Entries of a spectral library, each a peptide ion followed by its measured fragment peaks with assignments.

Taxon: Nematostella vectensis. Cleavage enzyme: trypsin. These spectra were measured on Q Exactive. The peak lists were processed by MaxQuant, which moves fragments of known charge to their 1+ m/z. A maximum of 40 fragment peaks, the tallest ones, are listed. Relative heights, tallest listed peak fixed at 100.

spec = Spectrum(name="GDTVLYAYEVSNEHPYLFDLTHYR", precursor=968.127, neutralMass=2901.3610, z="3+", peaks=[(201.123, 5.0, "internal TV"), (256.093, 14.9, "b3-H2O+"), (274.103, 20.3, "b3+"), (327.166, 8.9), (345.176, 4.8, "a4+"), (355.161, 17.9, "b4-H2O+"), (373.172, 11.4, "b4+"), (458.265, 4.6), (468.245, 6.3, "b5-H2O+"), (475.246, 4.5, "y3+"), (486.257, 6.3, "b5+"), (559.320, 4.7), (576.292, 4.1, "y4+"), (689.373, 19.2, "y5+"), (804.406, 4.3, "y6+"), (859.354, 4.0), (930.398, 4.8), (951.463, 8.6, "y7+"), (1064.551, 4.2, "y8+"), (1083.510, 5.7, "y17-NH3++"), (1093.495, 6.5), (1197.668, 5.3), (1211.056, 4.2), (1227.605, 5.2, "y9+"), (1267.102, 8.7), (1292.622, 3.8), (1324.669, 69.0, "y10+"), (1461.724, 15.4, "y11+"), (1791.843, 26.9, "y14+"), (1890.907, 19.8, "y15+"), (2001.938, 5.3, "y16-H2O+"), (2019.947, 21.6, "y16+"), (2183.018, 45.8, "y17+"), (2237.039, 9.1, "y18-NH3+"), (2254.056, 72.5, "y18+"), (2399.085, 10.4, "y19-H2O+"), (2401.119, 5.0), (2417.118, 100.0, "y19+"), (2513.167, 4.7, "y20-NH3+"), (2530.208, 44.2, "y20+")])
Confidence in the match: confident

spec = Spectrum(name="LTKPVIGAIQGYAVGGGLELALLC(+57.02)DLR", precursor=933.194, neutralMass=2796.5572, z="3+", peaks=[(197.128, 7.2, "b2-H2O+"), (230.151, 11.4, "internal TK"), (242.150, 10.6, "internal IQ"), (257.161, 5.6), (288.203, 38.4, "y2+"), (292.128, 4.9, "internal GYA"), (310.212, 6.8, "internal PVI"), (403.232, 8.0, "y3+"), (438.268, 5.3, "internal PVIGA"), (539.357, 5.2, "b5+"), (551.355, 7.2, "internal PVIGAI"), (563.260, 32.1, "y4+"), (566.370, 6.2), (652.436, 5.9, "b6+"), (676.344, 43.3, "y5+"), (679.421, 2.8), (780.501, 10.1, "b8+"), (789.428, 50.9, "y6+"), (860.464, 77.8, "y7+"), (893.580, 6.9, "b9+"), (899.494, 4.6), (973.547, 55.3, "y8+"), (1078.657, 8.0, "b11+"), (1102.589, 59.7, "y9+"), (1187.672, 2.7), (1215.681, 9.8, "y10+"), (1216.666, 5.3), (1272.692, 24.6, "y11+"), (1294.745, 4.3, "b13-H2O+"), (1312.766, 7.7, "b13+"), (1313.752, 7.6), (1329.719, 32.0, "y12+"), (1386.739, 100.0, "y13+"), (1388.732, 14.9), (1411.845, 2.6, "b14+"), (1412.829, 6.4), (1485.822, 25.7, "y14+"), (1556.850, 7.9, "y15+"), (1864.967, 37.8), (2274.273, 42.0)])
Confidence in the match: confident

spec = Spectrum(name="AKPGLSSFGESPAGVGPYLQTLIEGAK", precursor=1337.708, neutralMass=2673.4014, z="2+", peaks=[(268.165, 1.5, "internal PGL"), (275.171, 4.7, "y3+"), (355.197, 1.6, "internal PGLS"), (404.213, 5.4, "y4+"), (517.298, 4.1, "y5+"), (630.383, 2.1, "y6+"), (731.429, 4.0, "y7+"), (775.361, 3.1), (788.429, 2.1, "b8+"), (859.488, 2.9, "y8+"), (862.393, 3.5), (972.576, 1.6, "y9+"), (974.490, 4.6, "b10+"), (1030.483, 1.4), (1043.518, 1.6, "b11-H2O+"), (1061.525, 6.2, "b11+"), (1186.574, 4.9), (1230.616, 2.0), (1232.686, 3.6, "y11+"), (1238.166, 4.1), (1239.630, 5.5), (1289.709, 16.6, "y12+"), (1339.678, 2.4), (1385.704, 8.7, "b15+"), (1432.774, 1.3), (1442.729, 2.5, "b16+"), (1445.798, 5.0, "y14+"), (1613.887, 13.5, "y16+"), (1700.921, 5.8, "y17+"), (1702.912, 1.9), (1886.986, 5.6, "y19+"), (2027.016, 1.3, "b21-H2O+"), (2034.054, 2.0, "y20+"), (2045.036, 1.5, "b21+"), (2121.088, 2.4, "y21+"), (2208.127, 1.7, "y22+"), (2457.243, 4.2), (2475.272, 27.0, "y25+"), (2657.396, 7.4), (2675.413, 100.0)])
Confidence in the match: confident

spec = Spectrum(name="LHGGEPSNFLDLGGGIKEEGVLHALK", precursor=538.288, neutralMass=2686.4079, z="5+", peaks=[(201.123, 27.9, "internal LD-CO"), (229.118, 9.5, "internal LD"), (233.165, 7.3), (234.124, 10.9), (251.150, 17.9, "b2+"), (310.175, 6.3), (331.233, 5.2, "y3+"), (374.214, 9.2), (397.051, 4.8), (468.293, 6.2, "y4+"), (473.283, 5.1), (494.236, 33.0, "b5+"), (574.807, 4.5), (581.377, 6.5, "y5+"), (591.288, 8.2, "b6+"), (631.350, 4.2), (648.342, 8.1), (660.308, 8.4, "b7-H2O+"), (678.317, 4.4, "b7+"), (686.372, 5.3), (737.462, 6.5, "y7+"), (777.385, 7.1), (789.469, 5.7), (792.361, 21.6, "b8+"), (872.472, 4.4), (890.469, 5.3), (939.428, 6.6, "b9+"), (995.543, 8.0, "y9+"), (1077.557, 36.5), (1123.635, 5.7, "y10+"), (1262.682, 4.2), (1350.772, 10.1, "y13+"), (1407.794, 100.0, "y14+"), (1474.692, 4.9), (1489.786, 6.5), (1520.879, 33.1, "y15+"), (1544.725, 5.3), (1617.874, 4.4), (1635.903, 52.0, "y16+"), (1748.984, 16.7, "y17+")])
Confidence in the match: confident